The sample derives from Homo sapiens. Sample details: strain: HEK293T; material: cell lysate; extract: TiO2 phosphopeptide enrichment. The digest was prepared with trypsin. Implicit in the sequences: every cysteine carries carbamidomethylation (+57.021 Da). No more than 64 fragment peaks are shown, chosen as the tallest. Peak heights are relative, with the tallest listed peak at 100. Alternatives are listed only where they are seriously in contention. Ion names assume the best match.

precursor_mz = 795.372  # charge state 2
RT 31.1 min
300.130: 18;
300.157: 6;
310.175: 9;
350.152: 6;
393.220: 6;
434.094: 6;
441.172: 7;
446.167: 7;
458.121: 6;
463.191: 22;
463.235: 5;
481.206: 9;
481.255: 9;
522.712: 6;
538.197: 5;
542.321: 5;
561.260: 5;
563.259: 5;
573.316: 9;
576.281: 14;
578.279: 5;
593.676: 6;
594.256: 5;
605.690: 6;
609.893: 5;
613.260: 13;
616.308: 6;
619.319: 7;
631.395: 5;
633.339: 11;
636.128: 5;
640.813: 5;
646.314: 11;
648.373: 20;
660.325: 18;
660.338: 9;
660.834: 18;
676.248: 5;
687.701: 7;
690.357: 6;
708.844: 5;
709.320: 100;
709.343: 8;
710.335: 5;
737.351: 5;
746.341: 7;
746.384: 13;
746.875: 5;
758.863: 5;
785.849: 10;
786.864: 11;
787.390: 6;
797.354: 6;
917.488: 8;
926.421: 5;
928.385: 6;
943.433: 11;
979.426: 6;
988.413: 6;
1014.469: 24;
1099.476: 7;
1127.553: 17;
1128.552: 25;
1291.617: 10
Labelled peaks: 310.175 y_2 +YK | 648.373 y_5 +PQL | 943.433 y_7 +QS[+79.9663] | 1014.469 y_8 +A | 1127.553 y_9 +L | 300.130 b_3 +NNA | 463.191 b_4 +Y | 576.281 b_5 +L | 797.354 y_6-H2O | 446.167 b_4-NH3 | 746.384 precursor-H3PO4(2+) | 786.864 precursor-NH3(2+)
Likeliest peptide: NNAYLAQS[+79.9663]PQLYK
Confidence: confident, 98%
Alternatives: -
Molecular formula: C68H105N18O24P
Intensity explained: 27%
Cleavages seen: 6 of 12
Species: Homo sapiens
Precursor neutral mass: 1588.729 Da
Stretches of unproven order: N1-A3, Q7-S8, P9-L11, Y12-K13